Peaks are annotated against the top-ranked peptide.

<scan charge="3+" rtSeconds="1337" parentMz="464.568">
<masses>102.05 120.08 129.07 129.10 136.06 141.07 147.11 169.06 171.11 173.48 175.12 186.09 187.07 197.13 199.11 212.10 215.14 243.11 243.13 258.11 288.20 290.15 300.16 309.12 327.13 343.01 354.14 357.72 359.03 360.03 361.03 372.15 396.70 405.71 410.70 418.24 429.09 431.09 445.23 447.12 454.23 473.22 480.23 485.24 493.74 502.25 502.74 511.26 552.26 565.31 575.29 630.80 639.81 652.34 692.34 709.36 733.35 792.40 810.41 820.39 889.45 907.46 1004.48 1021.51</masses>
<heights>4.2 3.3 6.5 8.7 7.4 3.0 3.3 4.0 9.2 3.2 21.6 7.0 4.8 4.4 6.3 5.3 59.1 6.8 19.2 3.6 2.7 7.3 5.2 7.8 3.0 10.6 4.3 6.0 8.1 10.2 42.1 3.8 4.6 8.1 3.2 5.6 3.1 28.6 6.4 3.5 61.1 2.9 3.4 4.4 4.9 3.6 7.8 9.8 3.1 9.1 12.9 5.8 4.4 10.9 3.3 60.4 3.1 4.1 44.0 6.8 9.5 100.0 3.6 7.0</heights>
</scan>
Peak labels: imm(E) = 102.05; imm(F) = 120.08; int. GA = 129.07; int. EG-H2O = 169.06; int. PT-CO = 171.11; y1 = 175.12; int. AN = 186.09; int. EG = 187.07; int. PT = 199.11; int. NP = 212.10; a2 = 215.14; int. GAN = 243.11; b2 = 243.13; int. EGA = 258.11; y2 = 290.15; b3 = 300.16; int. EGAN = 372.15; y7-H2O 2+ = 396.70; y7 2+ = 405.71; y3 = 418.24; y8-H2O 2+ = 445.23; y8 2+ = 454.23; b5 = 485.24; y9-H2O 2+ = 502.25; y9-NH3 2+ = 502.74; y9 2+ = 511.26; y4 = 565.31; y11 2+ = 575.29; y12-H2O 2+ = 630.80; y12 2+ = 639.81; y5 = 652.34; y6-NH3 = 692.34; y6 = 709.36; y7-H2O = 792.40; y7 = 810.41; y8-H2O = 889.45; y8 = 907.46; y9-NH3 = 1004.48; y9 = 1021.51
Rank 1: LEGANPTGSFKDR, 99%
PTMs: none; Elemental formula: C59H94N18O21; Monoisotopic mass: 1390.6841 Da; Matched intensity: 75%; Bond coverage: 12 of 12; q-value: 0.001; Protein match: Threonine synthase (thrC, T0DF64); Location: 56-68; Measured neutral mass: 1390.682 Da

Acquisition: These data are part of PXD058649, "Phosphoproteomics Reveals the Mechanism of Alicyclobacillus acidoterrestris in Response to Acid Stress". The sample is from Alicyclobacillus acidoterrestris. Sample details: material: cells; medium: AAM medium. Digested with trypsin. These are HCD spectra acquired on Q Exactive HF.